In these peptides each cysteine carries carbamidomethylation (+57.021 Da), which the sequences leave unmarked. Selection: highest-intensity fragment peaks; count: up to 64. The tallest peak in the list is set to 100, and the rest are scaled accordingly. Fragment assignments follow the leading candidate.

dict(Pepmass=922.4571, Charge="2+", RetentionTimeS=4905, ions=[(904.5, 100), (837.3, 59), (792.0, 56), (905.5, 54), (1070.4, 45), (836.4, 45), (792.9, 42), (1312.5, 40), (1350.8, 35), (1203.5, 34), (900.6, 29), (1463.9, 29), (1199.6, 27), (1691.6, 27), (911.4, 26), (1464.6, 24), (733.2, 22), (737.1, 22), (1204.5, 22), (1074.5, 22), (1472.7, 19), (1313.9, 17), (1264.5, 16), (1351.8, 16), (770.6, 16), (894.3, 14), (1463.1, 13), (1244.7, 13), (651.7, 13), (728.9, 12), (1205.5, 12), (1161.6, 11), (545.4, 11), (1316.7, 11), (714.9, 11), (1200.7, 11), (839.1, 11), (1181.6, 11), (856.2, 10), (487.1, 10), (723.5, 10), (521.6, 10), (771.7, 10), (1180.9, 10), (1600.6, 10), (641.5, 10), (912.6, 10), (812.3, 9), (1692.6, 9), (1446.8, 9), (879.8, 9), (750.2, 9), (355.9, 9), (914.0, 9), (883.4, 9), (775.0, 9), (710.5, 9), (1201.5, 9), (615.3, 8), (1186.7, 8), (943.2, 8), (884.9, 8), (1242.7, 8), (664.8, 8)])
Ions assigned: {"y5": 641.5, "y6": 770.6, "y8": 1070.4, "y9": 1199.6, "y10": 1312.5, "y11": 1472.7, "y11^2": 737.1, "y12": 1600.6, "y13^2": 836.4, "b8": 911.4, "b9": 1074.5, "b10": 1203.5, "b11": 1350.8, "b14": 1691.6, "y9-H2O": 1181.6, "y12-H2O^2": 792.0, "b8-NH3": 894.3, "b12-NH3": 1446.8, "a8": 883.4, "y6 13C": 771.7, "b8 13C": 912.6, "y9 13C": 1200.7, "b10 13C": 1204.5, "b11 13C": 1351.8, "b14 13C": 1692.6}
Ranking:
1) TAAQCLEHYEFLLDK(+6.02) (confidence 0.99)
Mods: a heavy SILAC label on K15; Calculated monoisotopic mass: 1842.8918 Da; Error: +4.3 ppm; Matched intensity: 45%; Backbone bonds with an ion: 11 of 14; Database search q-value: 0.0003; Precursor neutral mass: 1842.900 Da; Residues whose order the peaks leave open: T1-A2, L12-D14

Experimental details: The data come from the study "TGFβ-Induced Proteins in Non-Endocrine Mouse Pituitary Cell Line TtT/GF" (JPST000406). Species: Mus musculus. Experimental condition: strain: TtT/GF; material: cultured cells; silac mix: vehicle (light) and SB431542 TGFβ receptor I inhibitor (heavy); fraction: fraction 5. The protease used was trypsin. For these measurements the instrument was LTQ Orbitrap. MS2 resolution: low (0.5 m/z tolerance).